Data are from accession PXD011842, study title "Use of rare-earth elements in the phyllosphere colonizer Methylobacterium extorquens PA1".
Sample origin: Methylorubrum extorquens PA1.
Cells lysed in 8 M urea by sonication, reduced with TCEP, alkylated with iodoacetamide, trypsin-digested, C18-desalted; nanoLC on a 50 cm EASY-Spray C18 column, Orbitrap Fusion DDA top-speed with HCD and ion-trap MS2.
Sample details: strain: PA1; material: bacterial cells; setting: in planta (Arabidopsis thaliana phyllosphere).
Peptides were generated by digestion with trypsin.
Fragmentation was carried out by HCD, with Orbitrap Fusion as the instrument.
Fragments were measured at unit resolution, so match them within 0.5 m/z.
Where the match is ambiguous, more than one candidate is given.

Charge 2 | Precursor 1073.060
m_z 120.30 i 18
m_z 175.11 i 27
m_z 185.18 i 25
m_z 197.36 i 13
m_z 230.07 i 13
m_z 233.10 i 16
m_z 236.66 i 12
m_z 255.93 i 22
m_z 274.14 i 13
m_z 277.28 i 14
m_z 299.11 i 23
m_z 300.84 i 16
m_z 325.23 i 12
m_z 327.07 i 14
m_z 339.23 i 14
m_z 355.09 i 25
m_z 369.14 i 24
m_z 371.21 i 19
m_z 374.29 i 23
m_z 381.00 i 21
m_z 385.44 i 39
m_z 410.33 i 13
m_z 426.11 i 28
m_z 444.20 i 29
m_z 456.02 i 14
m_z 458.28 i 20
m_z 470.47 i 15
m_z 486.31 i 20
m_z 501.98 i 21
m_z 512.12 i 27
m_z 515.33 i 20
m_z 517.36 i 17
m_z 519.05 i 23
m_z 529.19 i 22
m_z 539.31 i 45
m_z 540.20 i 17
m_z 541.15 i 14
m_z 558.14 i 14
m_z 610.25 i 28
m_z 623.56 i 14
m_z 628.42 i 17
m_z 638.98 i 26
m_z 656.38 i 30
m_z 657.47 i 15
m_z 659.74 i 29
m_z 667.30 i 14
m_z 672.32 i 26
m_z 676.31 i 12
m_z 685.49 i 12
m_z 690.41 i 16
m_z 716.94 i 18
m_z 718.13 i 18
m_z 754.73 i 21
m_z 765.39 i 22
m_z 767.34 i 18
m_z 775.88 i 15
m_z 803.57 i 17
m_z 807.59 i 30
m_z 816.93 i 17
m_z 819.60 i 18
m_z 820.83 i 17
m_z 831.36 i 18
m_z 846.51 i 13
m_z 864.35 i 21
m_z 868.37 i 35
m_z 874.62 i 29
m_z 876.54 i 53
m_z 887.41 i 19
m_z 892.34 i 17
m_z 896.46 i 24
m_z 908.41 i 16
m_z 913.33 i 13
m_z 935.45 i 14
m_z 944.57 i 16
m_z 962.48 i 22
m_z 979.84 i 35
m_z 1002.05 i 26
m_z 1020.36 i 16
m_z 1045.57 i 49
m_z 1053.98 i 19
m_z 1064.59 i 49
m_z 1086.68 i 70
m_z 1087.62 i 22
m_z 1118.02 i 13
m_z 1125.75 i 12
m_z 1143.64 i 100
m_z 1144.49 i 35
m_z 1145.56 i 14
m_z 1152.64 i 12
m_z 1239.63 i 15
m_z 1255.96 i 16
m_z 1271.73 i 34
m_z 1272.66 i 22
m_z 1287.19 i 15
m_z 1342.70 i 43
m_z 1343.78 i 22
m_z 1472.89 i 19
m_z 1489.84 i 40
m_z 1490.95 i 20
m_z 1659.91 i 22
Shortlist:
#1 IGDTVAVFAQGPIGLC[Carbamidomethyl]ATAGAR, very likely, 90%
Modifications: carbamidomethylation on C16 | Elemental formula: C93H153N27O29S | Theoretical neutral mass: 2144.1048 Da | Explained intensity: 35% | Stretches of unproven order: I1-V5, A6-V7, P12-I13, L15-T18, A19-A21
Explained peaks: 1143.64 [y12] | 1086.68 [y11] | 876.54 [y9] | 539.31 [b6-H2O] | 1342.70 [y14] | 1489.84 [y15] | 1144.49 [y12 iso1] | 1271.73 [y13] | 656.38 [b7] | 874.62 [b9] | 175.11 [y1] | 369.14 [b4-H2O] | 374.29 [y4] | 1087.62 [y11 iso1] | 1343.78 [y14 iso1] | 1659.91 [y17] | 1272.66 [y13 iso1] | 1490.95 [y15 iso1] | 458.28 [a5 or y5-NH3] | 486.31 [b5] | 819.60 [y8] | 803.57 [b8] | 540.20 [b6-H2O iso1] | 628.42 [a7] | 657.47 [b7 iso1] | 846.51 [a9]